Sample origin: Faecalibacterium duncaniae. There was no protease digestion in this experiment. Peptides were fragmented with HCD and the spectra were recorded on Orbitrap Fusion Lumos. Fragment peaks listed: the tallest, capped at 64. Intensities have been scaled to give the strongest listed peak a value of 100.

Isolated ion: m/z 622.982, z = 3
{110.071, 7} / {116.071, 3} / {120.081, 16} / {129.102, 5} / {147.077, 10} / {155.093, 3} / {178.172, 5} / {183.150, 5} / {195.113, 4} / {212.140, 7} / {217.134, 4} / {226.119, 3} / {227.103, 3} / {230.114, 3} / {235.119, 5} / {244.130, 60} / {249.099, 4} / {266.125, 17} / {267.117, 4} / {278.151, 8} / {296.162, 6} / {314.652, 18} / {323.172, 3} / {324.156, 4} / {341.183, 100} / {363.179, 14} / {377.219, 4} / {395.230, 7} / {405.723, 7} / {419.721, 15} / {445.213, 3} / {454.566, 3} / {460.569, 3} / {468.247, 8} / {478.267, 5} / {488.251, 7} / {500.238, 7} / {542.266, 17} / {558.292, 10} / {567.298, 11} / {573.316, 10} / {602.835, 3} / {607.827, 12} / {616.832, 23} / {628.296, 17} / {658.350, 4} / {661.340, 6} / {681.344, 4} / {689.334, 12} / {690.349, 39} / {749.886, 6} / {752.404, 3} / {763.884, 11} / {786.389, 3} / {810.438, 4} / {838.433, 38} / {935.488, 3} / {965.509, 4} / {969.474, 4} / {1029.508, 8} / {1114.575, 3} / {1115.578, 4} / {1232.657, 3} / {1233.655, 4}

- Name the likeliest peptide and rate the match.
  HQPHQPLPPTVM(ox)FPPQ
How sure: near certain

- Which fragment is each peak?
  {"y1": 147.077, "y2": 244.130, "y3": 341.183, "y4": 488.251, "y9": 1029.508, "b2": 266.125, "b3": 363.179, "b4": 500.238, "b5": 628.296, "b5^2": 314.652, "b7": 838.433, "b7^2": 419.721, "b8": 935.488, "b8^2": 468.247, "b10^2": 567.298, "b11": 1232.657, "b11^2": 616.832, "b12^2": 690.349, "b13^2": 763.884, "y2-H2O": 226.119, "y2-NH3": 227.103, "y3-H2O": 323.172, "y3-NH3": 324.156, "y9-CH4SO": 965.509, "b2-NH3": 249.099, "b10-H2O": 1115.578, "b10-H2O^2": 558.292, "b11-H2O^2": 607.827, "b12-H2O^2": 681.344, "a7": 810.438, "int(PP)": 195.113, "int(PH)": 235.119, "int(PPT-H2O)": 278.151, "int(PPT)": 296.162, "int(PPTV)": 395.230, "int(PTVM(ox))": 445.213, "int(PPTVM(ox))": 542.266, "int(PHQPL)": 573.316, "int(PPTVM(ox)F)": 689.334, "Imm-H": 110.071, "Imm-F": 120.081, "b11+i": 1233.655}

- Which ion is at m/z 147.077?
  That's y1 at m/z 147.077, in other words the last residue (Q), charge 1+.